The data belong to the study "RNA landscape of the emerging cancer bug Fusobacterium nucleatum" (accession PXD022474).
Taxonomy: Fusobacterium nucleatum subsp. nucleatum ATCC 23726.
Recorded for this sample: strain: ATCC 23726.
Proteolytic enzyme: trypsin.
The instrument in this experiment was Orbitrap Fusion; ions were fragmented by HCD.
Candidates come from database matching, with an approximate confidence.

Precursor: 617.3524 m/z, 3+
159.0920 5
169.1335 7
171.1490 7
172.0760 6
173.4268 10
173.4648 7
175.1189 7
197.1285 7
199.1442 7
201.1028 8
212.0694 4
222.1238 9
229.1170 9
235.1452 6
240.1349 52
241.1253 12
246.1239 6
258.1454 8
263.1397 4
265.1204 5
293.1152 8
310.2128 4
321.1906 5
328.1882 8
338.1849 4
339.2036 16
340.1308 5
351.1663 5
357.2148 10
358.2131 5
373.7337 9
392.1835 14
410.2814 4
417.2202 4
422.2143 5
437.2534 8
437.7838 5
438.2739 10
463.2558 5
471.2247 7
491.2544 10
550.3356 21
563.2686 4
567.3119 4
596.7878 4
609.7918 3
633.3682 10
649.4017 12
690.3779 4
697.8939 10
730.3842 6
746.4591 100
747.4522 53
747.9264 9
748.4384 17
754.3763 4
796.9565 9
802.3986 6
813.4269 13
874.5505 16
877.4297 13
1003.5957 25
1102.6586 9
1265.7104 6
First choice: EKVVEYVEKPVIVYR (confident, 99%)
Elemental formula: C87H140N20O24; Theoretical neutral mass: 1849.0349 Da; Intensity explained: 69%; Bond coverage: 13 of 14; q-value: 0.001; Source protein: Major outer membrane protein (HMPREF0397_1003, D5RCR8); Neutral mass: 1849.035 Da
What each peak is: 169.13 int. PV-CO, 171.15 int. VV-CO, 175.12 y(1), 197.13 int. PV, 199.14 int. VV, 229.12 int. VE, 235.15 int. YV-CO, 240.13 b(2)-H2O, 258.15 b(2), 263.14 int. YV, 265.12 int. EY-CO, 293.12 int. EY, 310.21 int. PVI, 328.19 int. VVE, 338.18 y(2), 339.20 b(3)-H2O, 357.21 b(3), 373.73 y(6)++, 392.18 int. VEY, 437.25 y(3), 437.78 y(7)++, 438.27 b(4)-H2O, 491.25 int. VVEY, 550.34 y(4), 567.31 b(5)-H2O, 633.37 y(10)++, 649.40 y(5), 697.89 y(11)++, 730.38 b(6)-H2O, 746.46 y(6), 747.93 b(13)-H2O++, 748.44 b(13)-NH3++, 796.96 y(13)++, 874.55 y(7), 1003.60 y(8), 1102.66 y(9), 1265.71 y(10)